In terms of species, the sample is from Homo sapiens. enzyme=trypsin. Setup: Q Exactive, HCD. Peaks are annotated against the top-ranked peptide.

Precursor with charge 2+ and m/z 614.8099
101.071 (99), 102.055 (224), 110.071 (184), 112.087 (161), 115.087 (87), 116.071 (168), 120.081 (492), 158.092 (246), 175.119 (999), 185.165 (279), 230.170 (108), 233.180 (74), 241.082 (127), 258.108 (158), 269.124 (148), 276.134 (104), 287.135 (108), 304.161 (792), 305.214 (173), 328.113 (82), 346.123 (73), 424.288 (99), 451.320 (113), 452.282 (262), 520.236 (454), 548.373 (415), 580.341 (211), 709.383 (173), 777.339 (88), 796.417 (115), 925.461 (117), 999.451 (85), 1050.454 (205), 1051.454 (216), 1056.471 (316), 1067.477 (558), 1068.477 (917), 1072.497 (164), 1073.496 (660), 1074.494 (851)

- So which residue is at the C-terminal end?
  Arginine, R.

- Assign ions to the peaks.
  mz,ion
175.119,y(1) +R
304.161,y(2) +E
520.236,y(4) +SE
777.339,y(6) +QE
452.282,b(1) +[TMTpro]-F
580.341,b(2) +Q
709.383,b(3) +E
796.417,b(4) +S
925.461,b(5) +E
158.092,y(1)-NH3
287.135,y(2)-NH3
424.288,a(1)
328.113,int ESE-H2O
346.123,int ESE
101.071,Imm-Q
102.055,Imm-E
112.087,Imm-R-NH3
120.081,Imm-F
305.214,whole tag

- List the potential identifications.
  [TMTpro]-FQESEER (secure)

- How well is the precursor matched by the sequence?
  Theoretical m/z 614.8101; mass error -0.3 ppm.